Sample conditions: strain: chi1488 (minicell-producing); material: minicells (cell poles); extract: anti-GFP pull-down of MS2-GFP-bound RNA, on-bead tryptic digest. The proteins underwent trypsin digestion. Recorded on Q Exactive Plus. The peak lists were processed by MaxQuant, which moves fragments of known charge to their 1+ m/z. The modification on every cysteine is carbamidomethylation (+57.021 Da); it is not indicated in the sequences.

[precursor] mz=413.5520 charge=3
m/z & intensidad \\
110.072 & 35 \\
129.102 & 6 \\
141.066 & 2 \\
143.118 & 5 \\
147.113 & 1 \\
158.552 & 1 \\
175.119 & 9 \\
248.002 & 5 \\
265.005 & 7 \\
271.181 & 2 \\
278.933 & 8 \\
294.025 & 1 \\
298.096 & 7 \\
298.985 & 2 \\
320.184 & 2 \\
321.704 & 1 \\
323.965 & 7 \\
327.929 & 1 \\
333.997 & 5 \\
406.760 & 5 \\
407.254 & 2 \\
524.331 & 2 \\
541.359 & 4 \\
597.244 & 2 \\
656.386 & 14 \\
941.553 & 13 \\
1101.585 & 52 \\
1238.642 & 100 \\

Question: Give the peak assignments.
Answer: prec+ = 1238.64 | y9+ = 1101.59 | H immonium = 110.07 | y8+ = 941.55 | y1+ = 175.12 | b2+ = 298.10 | y7++ = 406.76 | y4+ = 541.36 | y4++ = 271.18 | y4-NH3+ = 524.33 | b5+ = 597.24 | y5++ = 321.70

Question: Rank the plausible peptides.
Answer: HCEAVTPIRR (0.99)

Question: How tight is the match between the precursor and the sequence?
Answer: The error is -0.6 ppm relative to the theoretical m/z of 413.5523.

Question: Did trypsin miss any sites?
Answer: Missed sites: 1, after R9.

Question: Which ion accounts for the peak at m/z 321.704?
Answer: m/z 321.704 is due to y5++, that is, the last 5 residues (TPIRR), charge 2+.